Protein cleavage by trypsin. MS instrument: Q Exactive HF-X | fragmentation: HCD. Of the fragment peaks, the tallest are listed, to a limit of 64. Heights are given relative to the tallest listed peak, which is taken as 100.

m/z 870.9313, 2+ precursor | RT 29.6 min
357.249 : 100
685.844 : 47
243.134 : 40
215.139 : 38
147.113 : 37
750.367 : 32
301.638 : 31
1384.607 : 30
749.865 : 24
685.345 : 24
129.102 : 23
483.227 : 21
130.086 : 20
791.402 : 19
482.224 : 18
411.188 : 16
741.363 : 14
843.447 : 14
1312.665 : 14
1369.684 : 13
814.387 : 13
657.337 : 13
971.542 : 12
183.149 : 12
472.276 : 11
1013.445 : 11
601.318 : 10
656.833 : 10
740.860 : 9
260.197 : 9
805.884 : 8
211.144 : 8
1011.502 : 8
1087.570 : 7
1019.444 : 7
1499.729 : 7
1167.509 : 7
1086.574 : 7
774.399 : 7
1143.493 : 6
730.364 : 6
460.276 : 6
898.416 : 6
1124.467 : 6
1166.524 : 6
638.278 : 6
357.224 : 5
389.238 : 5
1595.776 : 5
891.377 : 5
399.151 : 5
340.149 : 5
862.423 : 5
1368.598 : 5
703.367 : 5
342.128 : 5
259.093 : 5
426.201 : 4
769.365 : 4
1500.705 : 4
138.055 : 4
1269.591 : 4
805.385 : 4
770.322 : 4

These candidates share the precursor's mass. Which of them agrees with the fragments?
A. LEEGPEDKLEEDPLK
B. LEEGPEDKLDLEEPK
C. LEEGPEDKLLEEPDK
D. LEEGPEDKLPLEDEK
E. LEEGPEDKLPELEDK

A.

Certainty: almost certain
Peak labels: {"129.102": "y1-H2O", "130.086": "y1-NH3", "147.113": "y1", "183.149": "internal PL-CO", "211.144": "internal PL", "215.139": "a2", "243.134": "b2", "259.093": "internal EE", "260.197": "y2", "342.128": "internal PED", "357.249": "y3", "399.151": "internal GPED", "411.188": "b4-H2O", "472.276": "y4", "601.318": "y5", "656.833": "y11^2+", "657.337": "y11^2+ isotope", "685.345": "y12^2+", "730.364": "y6", "740.860": "y13-H2O^2+", "741.363": "y13-H2O^2+ isotope", "749.865": "y13^2+", "750.367": "y13^2+ isotope", "770.322": "b7", "805.385": "y14-H2O^2+", "805.884": "y14-NH3^2+", "814.387": "y14^2+", "843.447": "y7", "862.423": "parent-NH3^2+", "898.416": "b8", "971.542": "y8", "1011.502": "b9", "1086.574": "y9", "1087.570": "y9 isotope", "1269.591": "b11", "1312.665": "y11", "1369.684": "y12", "1384.607": "b12"}